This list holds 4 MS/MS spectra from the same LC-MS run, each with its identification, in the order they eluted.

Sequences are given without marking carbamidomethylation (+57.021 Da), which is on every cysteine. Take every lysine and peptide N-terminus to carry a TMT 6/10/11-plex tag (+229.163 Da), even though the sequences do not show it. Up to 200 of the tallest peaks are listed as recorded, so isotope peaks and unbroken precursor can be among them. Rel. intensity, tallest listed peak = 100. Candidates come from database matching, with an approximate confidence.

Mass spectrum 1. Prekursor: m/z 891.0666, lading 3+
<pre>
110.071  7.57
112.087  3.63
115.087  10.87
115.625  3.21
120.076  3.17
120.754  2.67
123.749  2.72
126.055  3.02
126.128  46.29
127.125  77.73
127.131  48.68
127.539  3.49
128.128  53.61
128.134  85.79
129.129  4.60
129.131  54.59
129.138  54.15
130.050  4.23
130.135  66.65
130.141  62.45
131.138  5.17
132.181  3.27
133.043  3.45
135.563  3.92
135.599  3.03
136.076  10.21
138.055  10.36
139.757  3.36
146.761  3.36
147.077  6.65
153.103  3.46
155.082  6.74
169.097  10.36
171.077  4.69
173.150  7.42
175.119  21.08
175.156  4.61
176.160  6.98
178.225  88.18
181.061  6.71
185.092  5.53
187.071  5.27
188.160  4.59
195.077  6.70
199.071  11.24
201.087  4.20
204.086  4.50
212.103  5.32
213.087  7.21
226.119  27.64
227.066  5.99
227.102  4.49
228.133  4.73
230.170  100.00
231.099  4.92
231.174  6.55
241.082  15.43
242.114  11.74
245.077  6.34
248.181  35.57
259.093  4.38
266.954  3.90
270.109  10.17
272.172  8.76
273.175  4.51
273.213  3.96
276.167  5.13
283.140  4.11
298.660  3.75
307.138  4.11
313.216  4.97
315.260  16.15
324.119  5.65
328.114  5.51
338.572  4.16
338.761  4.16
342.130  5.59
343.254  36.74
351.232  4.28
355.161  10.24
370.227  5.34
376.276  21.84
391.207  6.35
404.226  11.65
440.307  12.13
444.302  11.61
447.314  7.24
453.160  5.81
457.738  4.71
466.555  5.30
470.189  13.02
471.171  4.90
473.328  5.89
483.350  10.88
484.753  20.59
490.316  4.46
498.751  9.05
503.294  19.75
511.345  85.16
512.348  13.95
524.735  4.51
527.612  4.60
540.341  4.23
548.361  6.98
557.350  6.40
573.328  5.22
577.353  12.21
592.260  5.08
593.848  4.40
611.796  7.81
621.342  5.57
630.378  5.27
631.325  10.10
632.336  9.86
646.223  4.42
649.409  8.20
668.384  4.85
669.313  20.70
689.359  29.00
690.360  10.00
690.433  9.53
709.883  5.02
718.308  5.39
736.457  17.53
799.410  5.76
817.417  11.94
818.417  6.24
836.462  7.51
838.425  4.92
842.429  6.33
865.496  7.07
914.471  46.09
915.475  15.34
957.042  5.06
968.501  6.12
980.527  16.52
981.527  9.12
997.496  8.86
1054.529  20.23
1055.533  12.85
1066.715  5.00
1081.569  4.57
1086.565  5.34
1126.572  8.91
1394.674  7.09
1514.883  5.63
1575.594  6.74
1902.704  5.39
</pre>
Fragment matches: 175.119: y1+, 276.167: y2+, 404.226: y3+, 503.294: y4+, 632.336: y5+, 689.359: y6+, 817.417: y7+, 914.471: y8+, 457.738: y8++, 343.254: b1+, 440.307: b2+, 511.345: b3+, 736.457: b5+, 865.496: b6+, 980.527: b7+, 1081.569: b8+, 799.410: y7-H2O+, 1054.529: y10-H3PO4+, 315.260: a1+, 483.350: a3+, 283.140: int(PQG), 355.161: int(PQE), 470.189: int(PQED), 112.087: R-NH3 immonium, 230.170: cleaved tag, 126.128: reporter ion, 127.125: reporter ion, 127.131: reporter ion, 128.128: reporter ion, 128.134: reporter ion, 129.129: reporter ion, 129.131: reporter ion, 129.138: reporter ion, 130.135: reporter ion, 130.141: reporter ion, 131.138: reporter ion, 231.174: cleaved tag 13C, 512.348: b3+ 13C, 690.360: y6+ 13C, 818.417: y7+ 13C, 915.475: y8+ 13C, 981.527: b7+ 13C, 1055.533: y10-H3PO4+ 13C
Best candidate: LPAPQEDTAS(ph)EAGT(ph)PQGEVQTR [0.90] or LPAPQEDT(ph)ASEAGT(ph)PQGEVQTR [0.05]
Positional isomers that this scan does not fully resolve.
Protein match: RNA-binding protein Raly (Raly, Q64012) | Measured neutral mass: 2670.178 Da

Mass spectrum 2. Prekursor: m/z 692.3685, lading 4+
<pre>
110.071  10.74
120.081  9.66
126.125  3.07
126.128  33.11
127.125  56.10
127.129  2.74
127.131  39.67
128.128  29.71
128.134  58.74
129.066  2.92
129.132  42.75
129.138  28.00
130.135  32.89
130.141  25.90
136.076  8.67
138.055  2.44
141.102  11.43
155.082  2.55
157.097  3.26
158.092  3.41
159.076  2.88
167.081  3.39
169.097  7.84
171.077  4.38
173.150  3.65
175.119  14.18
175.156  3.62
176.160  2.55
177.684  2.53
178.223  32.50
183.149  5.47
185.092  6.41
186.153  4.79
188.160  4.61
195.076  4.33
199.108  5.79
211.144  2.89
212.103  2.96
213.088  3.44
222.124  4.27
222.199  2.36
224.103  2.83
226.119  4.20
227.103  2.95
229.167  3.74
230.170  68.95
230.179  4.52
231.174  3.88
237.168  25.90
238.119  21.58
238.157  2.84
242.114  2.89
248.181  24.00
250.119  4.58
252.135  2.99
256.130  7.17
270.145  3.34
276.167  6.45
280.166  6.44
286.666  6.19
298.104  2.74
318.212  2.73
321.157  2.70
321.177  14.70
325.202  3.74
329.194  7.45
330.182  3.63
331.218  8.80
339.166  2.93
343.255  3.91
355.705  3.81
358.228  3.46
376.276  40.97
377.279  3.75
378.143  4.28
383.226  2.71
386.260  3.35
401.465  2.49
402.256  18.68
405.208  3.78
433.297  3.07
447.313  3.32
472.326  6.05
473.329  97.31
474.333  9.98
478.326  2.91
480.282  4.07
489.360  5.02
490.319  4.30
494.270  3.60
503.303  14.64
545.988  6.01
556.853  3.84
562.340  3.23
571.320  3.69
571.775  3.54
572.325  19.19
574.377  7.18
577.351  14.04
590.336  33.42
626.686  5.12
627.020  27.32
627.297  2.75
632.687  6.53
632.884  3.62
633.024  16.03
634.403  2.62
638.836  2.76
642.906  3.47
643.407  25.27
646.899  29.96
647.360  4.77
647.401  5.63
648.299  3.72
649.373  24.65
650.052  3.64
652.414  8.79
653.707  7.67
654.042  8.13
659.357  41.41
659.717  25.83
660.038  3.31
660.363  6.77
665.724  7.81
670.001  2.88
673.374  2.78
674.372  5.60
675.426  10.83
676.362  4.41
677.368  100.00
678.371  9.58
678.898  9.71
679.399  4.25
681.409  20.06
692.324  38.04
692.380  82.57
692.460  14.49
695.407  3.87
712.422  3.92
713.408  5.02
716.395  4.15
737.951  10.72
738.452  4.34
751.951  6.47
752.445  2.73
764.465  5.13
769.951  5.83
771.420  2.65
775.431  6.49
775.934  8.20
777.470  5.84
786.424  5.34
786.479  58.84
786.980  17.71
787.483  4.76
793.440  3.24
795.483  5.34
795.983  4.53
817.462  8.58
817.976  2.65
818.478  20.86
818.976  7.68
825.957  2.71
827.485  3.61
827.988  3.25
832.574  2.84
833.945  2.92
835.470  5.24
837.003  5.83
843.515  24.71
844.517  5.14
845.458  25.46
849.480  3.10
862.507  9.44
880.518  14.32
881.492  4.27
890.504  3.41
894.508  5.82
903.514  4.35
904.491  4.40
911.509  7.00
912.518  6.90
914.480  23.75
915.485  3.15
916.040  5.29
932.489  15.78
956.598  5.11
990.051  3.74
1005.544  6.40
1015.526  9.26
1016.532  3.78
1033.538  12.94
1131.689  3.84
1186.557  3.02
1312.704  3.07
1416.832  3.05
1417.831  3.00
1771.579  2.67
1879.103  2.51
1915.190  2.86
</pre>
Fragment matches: 376.276: y1+, 473.329: y2+, 237.168: y2++, 574.377: y3+, 675.426: y4+, 843.515: y6+, 956.598: y7+, 556.853: y8++, 678.898: y10++, 331.218: b1+, 402.256: b2+, 503.303: b3+, 590.336: b4+, 677.368: b5+, 845.458: b7+, 932.489: b8+, 1033.538: b9+, 646.899: y10-CH4SO++, 713.408: y11-H3PO4++, 769.951: y12-H3PO4++, 818.478: y13-H3PO4++, 572.325: b4-H2O+, 659.357: b5-H2O+, 914.480: b8-H2O+, 1015.526: b9-H2O+, 1312.704: b12-H3PO4+, 562.340: a4+, 649.373: a5+, 817.462: a7+, 904.491: a8+, 1005.544: a9+, 141.102: int(PA-CO), 157.097: int(SP-CO), 159.076: int(AS), 167.081: int(SP-H2O), 169.097: int(PA), 183.149: int(PL-CO), 185.092: int(SP), 199.108: int(TP), 211.144: int(PL), 238.119: int(SPA-H2O), 252.135: int(PAT-H2O), 256.130: int(SPA), 270.145: int(PAT), 378.143: int(PLS(ph)), 383.226: int(LPAT), 230.170: cleaved tag, 126.125: reporter ion, 126.128: reporter ion, 127.125: reporter ion, 127.129: reporter ion, 127.131: reporter ion, 128.128: reporter ion, 128.134: reporter ion, 129.132: reporter ion, 129.138: reporter ion, 130.135: reporter ion, 130.141: reporter ion, 231.174: cleaved tag 13C, 377.279: y1+ 13C, 474.333: y2+ 13C, 647.401: y10-CH4SO++ 13C, 660.363: b5-H2O+ 13C, 678.371: b5+ 13C, 679.399: y10++ 13C, 818.976: y13-H3PO4++ 13C, 844.517: y6+ 13C, 915.485: b8-H2O+ 13C, 1016.532: b9-H2O+ 13C
Best candidate: TATSSPASTPLS(ph)PM(ox)RLPATTPK [0.99]
Protein match: Ribosomal RNA processing protein 1 homolog B (Rrp1b, Q91YK2) | Measured neutral mass: 2765.445 Da

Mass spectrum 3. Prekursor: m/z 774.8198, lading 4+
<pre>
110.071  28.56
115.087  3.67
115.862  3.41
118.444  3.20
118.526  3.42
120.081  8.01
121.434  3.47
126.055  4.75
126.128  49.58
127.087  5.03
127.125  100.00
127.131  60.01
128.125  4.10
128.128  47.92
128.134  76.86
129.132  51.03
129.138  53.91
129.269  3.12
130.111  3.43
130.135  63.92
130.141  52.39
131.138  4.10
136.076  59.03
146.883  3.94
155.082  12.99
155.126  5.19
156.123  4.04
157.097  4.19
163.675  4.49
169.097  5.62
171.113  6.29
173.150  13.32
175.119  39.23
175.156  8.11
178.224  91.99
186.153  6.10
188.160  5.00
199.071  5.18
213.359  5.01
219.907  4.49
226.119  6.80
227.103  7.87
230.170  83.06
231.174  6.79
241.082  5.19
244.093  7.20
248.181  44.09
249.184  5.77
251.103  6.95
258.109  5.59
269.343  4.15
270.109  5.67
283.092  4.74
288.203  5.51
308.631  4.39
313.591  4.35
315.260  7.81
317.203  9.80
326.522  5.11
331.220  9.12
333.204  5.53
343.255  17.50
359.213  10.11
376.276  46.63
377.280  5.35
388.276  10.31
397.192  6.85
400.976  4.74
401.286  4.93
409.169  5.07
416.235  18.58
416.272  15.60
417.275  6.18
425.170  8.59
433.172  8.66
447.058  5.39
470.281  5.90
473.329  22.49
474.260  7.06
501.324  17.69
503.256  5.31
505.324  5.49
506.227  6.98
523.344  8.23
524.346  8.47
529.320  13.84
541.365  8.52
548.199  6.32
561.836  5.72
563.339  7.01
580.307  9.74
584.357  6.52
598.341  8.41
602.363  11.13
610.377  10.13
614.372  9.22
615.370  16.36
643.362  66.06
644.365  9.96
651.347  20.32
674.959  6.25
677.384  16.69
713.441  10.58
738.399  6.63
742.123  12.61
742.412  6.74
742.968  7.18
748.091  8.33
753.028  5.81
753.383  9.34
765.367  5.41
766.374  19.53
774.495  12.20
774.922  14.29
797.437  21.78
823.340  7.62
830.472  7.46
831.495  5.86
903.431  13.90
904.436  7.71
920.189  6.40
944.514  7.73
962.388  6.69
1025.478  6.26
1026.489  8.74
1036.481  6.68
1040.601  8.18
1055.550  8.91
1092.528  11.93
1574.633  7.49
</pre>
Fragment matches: 175.119: y1+, 580.307: y4+, 651.347: y5+, 766.374: y6+, 903.431: y7+, 359.213: b1+, 416.235: b2+, 529.320: b3+, 643.362: b4+, 797.437: b6+, 1574.633: y13-H3PO4+, 823.340: y14-H3PO4++, 962.388: y16-H3PO4++, 331.220: a1+, 501.324: a3+, 615.370: a4+, 433.172: int(PGYD), 548.199: int(PGYDD), 110.071: H immonium, 136.076: Y immonium, 230.170: cleaved tag, 126.128: reporter ion, 127.125: reporter ion, 127.131: reporter ion, 128.125: reporter ion, 128.128: reporter ion, 128.134: reporter ion, 129.132: reporter ion, 129.138: reporter ion, 130.135: reporter ion, 130.141: reporter ion, 131.138: reporter ion, 231.174: cleaved tag 13C, 644.365: b4+ 13C, 904.436: y7+ 13C
Best candidate: EGINPGYDDYADS(ph)DEDQHDAYLER [0.90]
Protein match: FACT complex subunit SSRP1 (Ssrp1, Q08943) | Measured neutral mass: 3095.250 Da

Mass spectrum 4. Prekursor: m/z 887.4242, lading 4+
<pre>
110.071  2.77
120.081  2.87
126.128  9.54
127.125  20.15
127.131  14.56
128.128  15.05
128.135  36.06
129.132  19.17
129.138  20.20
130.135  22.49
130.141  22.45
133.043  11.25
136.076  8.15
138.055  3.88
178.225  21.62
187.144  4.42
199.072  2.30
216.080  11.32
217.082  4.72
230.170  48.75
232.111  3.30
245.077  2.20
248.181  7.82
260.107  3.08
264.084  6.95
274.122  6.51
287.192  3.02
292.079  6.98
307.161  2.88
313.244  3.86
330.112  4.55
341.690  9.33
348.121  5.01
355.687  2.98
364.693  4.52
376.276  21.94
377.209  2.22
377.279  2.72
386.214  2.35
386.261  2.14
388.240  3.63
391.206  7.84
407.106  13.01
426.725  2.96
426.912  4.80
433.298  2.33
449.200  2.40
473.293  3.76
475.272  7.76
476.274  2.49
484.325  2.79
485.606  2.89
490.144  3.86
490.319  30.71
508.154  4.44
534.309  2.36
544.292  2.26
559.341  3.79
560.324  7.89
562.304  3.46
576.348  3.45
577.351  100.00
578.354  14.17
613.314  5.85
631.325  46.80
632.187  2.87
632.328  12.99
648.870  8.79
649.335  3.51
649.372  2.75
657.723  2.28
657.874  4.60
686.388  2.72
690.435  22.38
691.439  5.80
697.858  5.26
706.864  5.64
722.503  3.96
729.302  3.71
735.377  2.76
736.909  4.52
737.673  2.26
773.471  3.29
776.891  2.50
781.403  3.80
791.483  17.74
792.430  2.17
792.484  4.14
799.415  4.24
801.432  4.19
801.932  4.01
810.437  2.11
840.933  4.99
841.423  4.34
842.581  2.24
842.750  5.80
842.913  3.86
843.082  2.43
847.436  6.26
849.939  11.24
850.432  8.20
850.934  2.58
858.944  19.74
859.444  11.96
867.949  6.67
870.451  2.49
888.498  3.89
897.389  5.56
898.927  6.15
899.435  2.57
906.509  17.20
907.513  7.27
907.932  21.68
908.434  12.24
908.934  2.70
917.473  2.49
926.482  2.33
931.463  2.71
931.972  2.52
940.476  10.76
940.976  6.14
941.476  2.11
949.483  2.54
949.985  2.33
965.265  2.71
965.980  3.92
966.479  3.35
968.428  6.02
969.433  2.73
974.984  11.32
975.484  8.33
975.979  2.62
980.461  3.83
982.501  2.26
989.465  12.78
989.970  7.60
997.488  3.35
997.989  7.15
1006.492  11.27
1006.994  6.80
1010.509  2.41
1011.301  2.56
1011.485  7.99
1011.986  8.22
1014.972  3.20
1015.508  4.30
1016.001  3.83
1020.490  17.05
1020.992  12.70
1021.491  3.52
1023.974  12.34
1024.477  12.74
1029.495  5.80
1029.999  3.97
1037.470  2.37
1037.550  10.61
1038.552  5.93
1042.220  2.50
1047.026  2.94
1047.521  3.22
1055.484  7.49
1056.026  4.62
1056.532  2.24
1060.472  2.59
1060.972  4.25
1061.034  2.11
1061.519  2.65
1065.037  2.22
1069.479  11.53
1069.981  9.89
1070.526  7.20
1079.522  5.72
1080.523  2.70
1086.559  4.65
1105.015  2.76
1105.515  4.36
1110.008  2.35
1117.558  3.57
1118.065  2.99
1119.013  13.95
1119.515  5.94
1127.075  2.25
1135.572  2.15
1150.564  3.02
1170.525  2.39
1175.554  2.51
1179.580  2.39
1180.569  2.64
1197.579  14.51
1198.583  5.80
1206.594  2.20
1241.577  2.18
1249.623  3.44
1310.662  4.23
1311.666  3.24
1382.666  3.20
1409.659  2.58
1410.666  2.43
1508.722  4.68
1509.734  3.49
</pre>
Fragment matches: 376.276: y1+, 490.319: y2+, 577.351: y3+, 690.435: y4+, 791.483: y5+, 906.509: y6+, 1037.550: y7+, 1197.579: y8+, 1310.662: y9+, 287.192: b1+, 388.240: b2+, 475.272: b3+, 562.304: b4+, 729.302: b5+, 897.389: b7+, 968.428: b8+, 706.864: b10++, 735.377: b11++, 907.932: b14++, 989.465: b15++, 1069.479: b16++, 1119.013: b17++, 1175.554: b18++, 473.293: y2-NH3+, 559.341: y3-H2O+, 560.324: y3-NH3+, 773.471: y5-H2O+, 1179.580: y8-H2O+, 544.292: b4-H2O+, 631.325: b5-H3PO4+, 799.415: b7-H3PO4+, 870.451: b8-H3PO4+, 657.874: b10-H3PO4++, 697.858: b10-H2O++, 686.388: b11-H3PO4++, 736.909: b12-H3PO4++, 776.891: b12-H2O++, 801.432: b13-H3PO4++, 858.944: b14-H3PO4++, 898.927: b14-H2O++, 940.476: b15-H3PO4++, 980.461: b15-H2O++, 1020.490: b16-H3PO4++, 1060.472: b16-H2O++, 1060.972: b16-NH3++, 1110.008: b17-H2O++, 1206.594: b19-H3PO4++, 534.309: a4+, 199.072: int(DT-H2O), 217.082: int(DT), 232.111: int(CV-CO), 245.077: int(ED), 260.107: int(CV), 264.084: int(CM-CO), 274.122: int(IC), 292.079: int(CM), 330.112: int(MDT-H2O), 348.121: int(MDT), 407.106: int(CMD), 508.154: int(CMDT), 133.043: C(cam) immonium, 136.076: Y immonium, 230.170: cleaved tag, 126.128: reporter ion, 127.125: reporter ion, 127.131: reporter ion, 128.128: reporter ion, 128.135: reporter ion, 129.132: reporter ion, 129.138: reporter ion, 130.135: reporter ion, 130.141: reporter ion, 377.279: y1+ 13C, 476.274: b3+ 13C, 578.354: y3+ 13C, 632.328: b5-H3PO4+ 13C, 691.439: y4+ 13C, 792.484: y5+ 13C, 801.932: b13-H3PO4++ 13C, 859.444: b14-H3PO4++ 13C, 899.435: b14-H2O++ 13C, 907.513: y6+ 13C, 908.434: b14++ 13C, 908.934: b14++ 13C2, 940.976: b15-H3PO4++ 13C, 941.476: b15-H3PO4++ 13C2, 969.433: b8+ 13C, 989.970: b15++ 13C, 1020.992: b16-H3PO4++ 13C, 1021.491: b16-H3PO4++ 13C2, 1038.552: y7+ 13C, 1069.981: b16++ 13C, 1119.515: b17++ 13C, 1198.583: y8+ 13C, 1311.666: y9+ 13C
Best candidate: GTSSS(ph)PAASKGTEDYCVICMDTISNK [0.95]
Protein match: E3 ubiquitin-protein ligase DTX3L (Dtx3l, Q3UIR3) | Measured neutral mass: 3545.668 Da

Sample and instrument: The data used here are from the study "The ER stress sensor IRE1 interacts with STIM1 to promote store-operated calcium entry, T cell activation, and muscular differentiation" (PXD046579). Sample species: Mus musculus. Lysis, trypsin digestion, TMT labelling, pooling, Fe-NTA phosphopeptide enrichment; nanoLC C18 180 min gradient on Orbitrap Fusion Lumos, DDA with HCD MS2 in Orbitrap. Conditions of this sample: strain: mouse embryonic fibroblasts; material: cells; medium: 25 mM glucose medium; extract: Fe-NTA phosphopeptide enrichment; mixed genotypes: IRE1 knockout and IRE1 knockout with IRE1-HA re-expression. Digestion was done with trypsin. Spectra from Orbitrap Fusion Lumos, fragmentation method HCD.